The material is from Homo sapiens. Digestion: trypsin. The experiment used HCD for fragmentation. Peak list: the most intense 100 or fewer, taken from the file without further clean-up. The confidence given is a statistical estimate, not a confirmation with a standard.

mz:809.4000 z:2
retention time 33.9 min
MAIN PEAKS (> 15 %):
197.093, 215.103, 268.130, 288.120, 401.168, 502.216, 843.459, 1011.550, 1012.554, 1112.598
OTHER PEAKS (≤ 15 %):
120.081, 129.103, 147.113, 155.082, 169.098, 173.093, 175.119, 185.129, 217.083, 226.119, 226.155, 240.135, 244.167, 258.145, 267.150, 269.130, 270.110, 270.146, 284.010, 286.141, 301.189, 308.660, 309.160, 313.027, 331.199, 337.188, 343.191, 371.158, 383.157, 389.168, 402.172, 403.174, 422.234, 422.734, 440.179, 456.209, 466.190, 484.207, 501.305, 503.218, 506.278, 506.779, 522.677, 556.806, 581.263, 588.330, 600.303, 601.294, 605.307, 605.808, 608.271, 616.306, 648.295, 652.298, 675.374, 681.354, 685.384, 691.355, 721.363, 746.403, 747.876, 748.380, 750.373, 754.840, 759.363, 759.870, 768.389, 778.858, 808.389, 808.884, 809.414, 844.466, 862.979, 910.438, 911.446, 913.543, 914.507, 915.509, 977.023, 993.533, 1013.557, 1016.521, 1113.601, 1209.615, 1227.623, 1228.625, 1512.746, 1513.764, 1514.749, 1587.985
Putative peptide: M[Oxidation]ATADTPAPASSGLSPK
Assignment confidence: very high, 99%
Alternative assignments: none found
Modifications: oxidation on M1
Molecular formula: C67H112N18O26S
Theoretical neutral mass: 1616.7716 Da
Matched intensity: 57%
Cleavages seen: 10 of 16
From protein: Zinc finger C3H1 domain-containing protein (ZFC3H1, O60293)
Organism: Homo sapiens
Observed mass: 1616.785 Da
Marked peaks: 129.10 = y1-H2O; 147.11 = y1; 155.08 = b2-CH4SO; 169.10 = int. PA; 173.09 = int. AT; 217.08 = int. DT; 226.16 = y2-H2O; 240.14 = int. APA; 244.17 = y2; 258.15 = int. SGL; 270.11 = int. TAD-H2O; 270.15 = int. TPA; 288.12 = int. TAD; 331.20 = y3; 337.19 = int. PAPA; 389.17 = int. TADT; 422.23 = y9^2; 422.73 = y9^2+i; 501.31 = y5; 506.28 = y11^2; 506.78 = y11^2+i; 556.81 = y12^2; 605.31 = y13-H2O^2; 605.81 = y13-H2O^2+i; 675.37 = y7; 691.36 = y15-H2O^2; 746.40 = y8; 808.39 = b9-CH4SO; 843.46 = y9; 844.47 = y9+i; 993.53 = y11-H2O; 1011.55 = y11; 1012.55 = y11+i; 1013.56 = y11+2i; 1112.60 = y12; 1113.60 = y12+i; 1209.62 = y13-H2O; 1227.62 = y13; 1228.63 = y13+i